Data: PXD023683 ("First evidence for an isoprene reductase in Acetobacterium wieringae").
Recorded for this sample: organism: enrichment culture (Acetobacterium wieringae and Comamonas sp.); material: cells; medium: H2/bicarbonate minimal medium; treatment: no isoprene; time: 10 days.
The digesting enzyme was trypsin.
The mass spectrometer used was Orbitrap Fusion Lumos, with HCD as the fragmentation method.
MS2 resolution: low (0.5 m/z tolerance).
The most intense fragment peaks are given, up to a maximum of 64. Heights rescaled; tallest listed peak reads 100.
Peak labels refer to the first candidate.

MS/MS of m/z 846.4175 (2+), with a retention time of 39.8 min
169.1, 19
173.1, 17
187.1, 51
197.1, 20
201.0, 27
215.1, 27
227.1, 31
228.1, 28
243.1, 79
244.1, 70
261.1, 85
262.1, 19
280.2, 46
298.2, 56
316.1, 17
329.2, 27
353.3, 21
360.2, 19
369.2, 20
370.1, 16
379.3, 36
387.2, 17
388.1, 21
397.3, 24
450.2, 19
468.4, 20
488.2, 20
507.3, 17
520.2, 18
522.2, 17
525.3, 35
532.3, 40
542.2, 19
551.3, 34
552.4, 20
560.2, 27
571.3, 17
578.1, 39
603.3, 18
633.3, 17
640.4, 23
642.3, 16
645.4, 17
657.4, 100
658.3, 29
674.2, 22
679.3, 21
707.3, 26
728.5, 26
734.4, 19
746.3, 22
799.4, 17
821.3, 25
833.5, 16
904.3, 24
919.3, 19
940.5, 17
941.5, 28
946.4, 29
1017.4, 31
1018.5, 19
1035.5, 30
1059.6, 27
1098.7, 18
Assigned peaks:
ion	m/z
y2 +QN	261.1
y3 +V	360.2
y6 +PVT	657.4
y7 +A	728.5
y8 +A	799.4
b2 +TI	215.1
b9	1035.5
y2-H2O	243.1
b2-H2O	197.1
b6-H2O	746.3
b8-H2O	946.4
b9-H2O	1017.4
a2	187.1
b5-H2O or y5	560.2
y6 isotope	658.3
b9-H2O isotope	1018.5
Candidate peptides: {"TIFDTWEAAPVTVQN": "99%"}
Modifications: none | Formula: C77H114N18O25 | Error: +0.1 ppm | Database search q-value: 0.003